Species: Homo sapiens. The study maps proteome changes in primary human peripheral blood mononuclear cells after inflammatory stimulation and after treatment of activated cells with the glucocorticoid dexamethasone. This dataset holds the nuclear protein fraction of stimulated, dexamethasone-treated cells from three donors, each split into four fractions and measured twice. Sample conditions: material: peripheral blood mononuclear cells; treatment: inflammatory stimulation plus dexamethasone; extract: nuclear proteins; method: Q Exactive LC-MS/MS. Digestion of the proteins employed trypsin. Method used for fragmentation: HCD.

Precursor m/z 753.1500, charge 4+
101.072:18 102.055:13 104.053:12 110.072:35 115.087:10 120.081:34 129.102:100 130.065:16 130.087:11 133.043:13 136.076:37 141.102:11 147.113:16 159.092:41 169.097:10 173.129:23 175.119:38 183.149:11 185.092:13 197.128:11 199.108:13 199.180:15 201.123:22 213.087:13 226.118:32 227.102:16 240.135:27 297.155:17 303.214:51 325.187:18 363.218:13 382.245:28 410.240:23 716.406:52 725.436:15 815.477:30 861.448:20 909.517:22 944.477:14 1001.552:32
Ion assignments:
101.072: Imm-Q
102.055: Imm-E
133.043: Imm-C(cam)
159.092: Imm-W
175.119: y1+
240.135: b2+
297.155: b3+
303.214: y2+
325.187: int(PQV)
382.245: a4+
410.240: b4+
716.406: y6+
815.477: y7+
1001.552: y8+
First choice: (-17.03)-QKGLPQVKPETASVC(+57.02)STTLWVGQLDKR
Chance of being right: 0.90
Modifications: cyclisation to pyroglutamate on the N-terminus and carbamidomethylation on C15
Elemental formula: C132H217N37O41S
Monoisotopic mass: 3008.5753 Da
Precursor error: -1.5 ppm
Intensity explained: 42%
Protein: SR-related and CTD-associated factor 4 (SCAF4, O95104)
Protein positions: 492-518